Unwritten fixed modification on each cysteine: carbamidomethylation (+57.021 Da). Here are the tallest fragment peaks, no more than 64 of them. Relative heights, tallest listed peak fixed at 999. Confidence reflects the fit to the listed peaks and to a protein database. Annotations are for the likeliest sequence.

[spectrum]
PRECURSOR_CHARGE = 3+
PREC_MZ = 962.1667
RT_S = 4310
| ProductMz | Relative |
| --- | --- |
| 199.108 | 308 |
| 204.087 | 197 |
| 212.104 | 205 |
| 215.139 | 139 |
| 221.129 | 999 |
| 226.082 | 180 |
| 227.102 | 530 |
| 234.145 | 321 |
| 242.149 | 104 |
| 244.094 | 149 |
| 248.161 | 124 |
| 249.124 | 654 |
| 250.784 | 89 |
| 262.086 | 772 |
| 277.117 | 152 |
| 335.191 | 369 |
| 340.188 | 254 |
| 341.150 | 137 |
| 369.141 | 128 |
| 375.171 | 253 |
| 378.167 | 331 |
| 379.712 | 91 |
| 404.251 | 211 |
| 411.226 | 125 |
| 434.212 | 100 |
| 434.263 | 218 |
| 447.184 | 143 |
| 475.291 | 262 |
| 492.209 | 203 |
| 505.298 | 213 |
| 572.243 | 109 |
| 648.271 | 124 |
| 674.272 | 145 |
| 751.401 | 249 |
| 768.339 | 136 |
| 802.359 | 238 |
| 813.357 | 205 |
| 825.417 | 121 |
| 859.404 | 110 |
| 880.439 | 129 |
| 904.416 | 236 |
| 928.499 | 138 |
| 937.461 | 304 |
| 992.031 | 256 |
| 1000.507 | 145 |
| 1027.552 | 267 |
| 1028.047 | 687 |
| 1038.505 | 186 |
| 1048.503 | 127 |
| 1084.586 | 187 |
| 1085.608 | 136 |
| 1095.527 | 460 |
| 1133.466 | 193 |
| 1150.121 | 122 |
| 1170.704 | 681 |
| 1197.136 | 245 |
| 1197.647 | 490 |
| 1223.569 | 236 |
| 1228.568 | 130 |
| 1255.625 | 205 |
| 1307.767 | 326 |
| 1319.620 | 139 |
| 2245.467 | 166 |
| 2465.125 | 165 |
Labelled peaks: 248.161 -> y(2) +TK, 335.191 -> y(3) +S, 434.263 -> y(4) +V, 505.298 -> y(5) +A, 1170.704 -> y(11), 1307.767 -> y(12) +H, 992.031 -> y(19)++, 1027.552 -> y(20)++ +A, 1197.136 -> y(23)++ +PEI, 249.124 -> b(2) +TF, 378.167 -> b(3) +E, 492.209 -> b(4) +N, 221.129 -> a(2), 242.149 -> internal IAG, 244.094 -> internal GAD, 340.188 -> internal PEI, 411.226 -> internal PEIA, 1197.647 -> y(23)++ 13C
Candidates: {"TFENPEIAGADDFAVHPILQTIAVSTK": 0.90}
Formula: C130H202N32O42 | Mass error: +4.4 ppm | Cleavages seen: 11 of 26 | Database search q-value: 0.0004 | Residues whose order the peaks leave open: T1-F2, P5-I7, G9-V15, P17-I22, T26-K27

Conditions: The proteins were cleaved with trypsin. Precursors were fragmented using HCD.